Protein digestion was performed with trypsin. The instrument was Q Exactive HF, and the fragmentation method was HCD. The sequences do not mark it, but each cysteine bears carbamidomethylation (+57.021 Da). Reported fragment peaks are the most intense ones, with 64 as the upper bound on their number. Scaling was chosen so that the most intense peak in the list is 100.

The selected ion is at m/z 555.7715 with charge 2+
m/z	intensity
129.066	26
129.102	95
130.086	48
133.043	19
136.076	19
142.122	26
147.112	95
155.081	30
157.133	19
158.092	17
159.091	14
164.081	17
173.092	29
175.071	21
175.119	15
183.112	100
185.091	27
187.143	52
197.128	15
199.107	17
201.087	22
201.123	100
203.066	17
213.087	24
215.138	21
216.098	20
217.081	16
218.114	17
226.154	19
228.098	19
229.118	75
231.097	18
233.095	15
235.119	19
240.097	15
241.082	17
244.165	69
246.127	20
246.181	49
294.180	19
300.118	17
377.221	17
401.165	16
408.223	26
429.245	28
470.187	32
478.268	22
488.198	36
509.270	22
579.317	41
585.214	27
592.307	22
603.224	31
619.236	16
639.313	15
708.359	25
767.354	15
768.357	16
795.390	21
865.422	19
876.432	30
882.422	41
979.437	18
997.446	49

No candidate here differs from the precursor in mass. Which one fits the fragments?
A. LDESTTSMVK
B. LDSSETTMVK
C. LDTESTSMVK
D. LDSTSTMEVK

The answer is B, LDSSETTMVK.

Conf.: 99%
Assignments:
y1	147.11
y2	246.18
y3	377.22
y4	478.27
y5	579.32
y6	708.36
y7	795.39
y8	882.42
y9	997.45
b2	229.12
y1-H2O	129.10
y1-NH3	130.09
y9-H2O	979.44
a2	201.12